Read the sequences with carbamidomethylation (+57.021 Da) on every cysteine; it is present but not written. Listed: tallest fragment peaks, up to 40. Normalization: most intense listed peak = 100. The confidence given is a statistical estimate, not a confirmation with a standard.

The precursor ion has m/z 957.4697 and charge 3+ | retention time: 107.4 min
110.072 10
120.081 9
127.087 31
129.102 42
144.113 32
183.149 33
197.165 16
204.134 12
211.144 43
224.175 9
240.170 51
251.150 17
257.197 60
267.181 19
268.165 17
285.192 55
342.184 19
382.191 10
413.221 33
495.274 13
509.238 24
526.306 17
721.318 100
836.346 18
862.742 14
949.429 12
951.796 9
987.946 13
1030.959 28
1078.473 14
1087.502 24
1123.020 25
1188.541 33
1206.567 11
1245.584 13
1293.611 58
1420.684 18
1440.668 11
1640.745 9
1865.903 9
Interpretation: (carb)-KLPLMALSTTMAESFKELDPDSSMGK
How sure: high
Alternative assignments: none
PTMs: carbamylation on the N-terminus; Molecular formula: C123H204N30O42S3; Matched intensity: 79%; Backbone bonds with an ion: 14 of 25; Neutral mass: 2869.387 Da
Ions assigned:
110.072 10 n/a
120.081 9 Imm-F
127.087 31 n/a
129.102 42 y1-H2O
144.113 32 a1
183.149 33 LP-CO internal
197.165 16 n/a
204.134 12 y2
211.144 43 LP internal
224.175 9 n/a
240.170 51 n/a
251.150 17 n/a
257.197 60 a2
267.181 19 b2-H2O
268.165 17 b2-NH3
285.192 55 b2
342.184 19 PLM internal
382.191 10 n/a
413.221 33 PLMA internal
495.274 13 n/a
509.238 24 y5
526.306 17 PLMAL internal
721.318 100 y7
836.346 18 y8
862.742 14 y24+++
949.429 12 y9
951.796 9 parent-NH3+++
987.946 13 n/a
1030.959 28 y19++
1078.473 14 y10
1087.502 24 y20++
1123.020 25 y21++
1188.541 33 y22++
1206.567 11 y11
1245.584 13 n/a
1293.611 58 y24++
1420.684 18 n/a
1440.668 11 y13
1640.745 9 y15
1865.903 9 n/a

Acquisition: The sample originates from Homo sapiens. Conditions of this sample: material: bladder tissue; method: LC-MS/MS, Q Exactive HF. The enzyme used for digestion was trypsin. Fragmentation by HCD.